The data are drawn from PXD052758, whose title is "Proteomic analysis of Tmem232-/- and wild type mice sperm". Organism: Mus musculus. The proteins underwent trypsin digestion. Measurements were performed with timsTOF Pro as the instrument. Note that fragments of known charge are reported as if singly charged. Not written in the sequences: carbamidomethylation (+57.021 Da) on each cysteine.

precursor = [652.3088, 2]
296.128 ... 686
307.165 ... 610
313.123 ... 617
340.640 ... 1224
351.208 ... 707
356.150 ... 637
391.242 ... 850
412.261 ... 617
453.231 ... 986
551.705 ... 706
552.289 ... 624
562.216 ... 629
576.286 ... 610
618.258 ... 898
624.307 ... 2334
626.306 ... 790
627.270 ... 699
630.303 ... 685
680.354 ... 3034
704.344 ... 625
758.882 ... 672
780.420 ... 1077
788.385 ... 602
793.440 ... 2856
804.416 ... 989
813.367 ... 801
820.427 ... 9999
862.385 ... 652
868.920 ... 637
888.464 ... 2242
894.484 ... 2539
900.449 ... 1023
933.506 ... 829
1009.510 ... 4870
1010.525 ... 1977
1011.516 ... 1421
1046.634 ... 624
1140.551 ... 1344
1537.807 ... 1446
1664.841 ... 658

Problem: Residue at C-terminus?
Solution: Arginine, i.e. R.

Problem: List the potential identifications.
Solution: YMDTLNIFMR, firm, 99%

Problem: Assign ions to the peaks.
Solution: y8+ = 1009.510; y5+ = 680.354; y6+ = 793.440; y7+ = 894.484; y9+ = 1140.551; y3+ = 453.231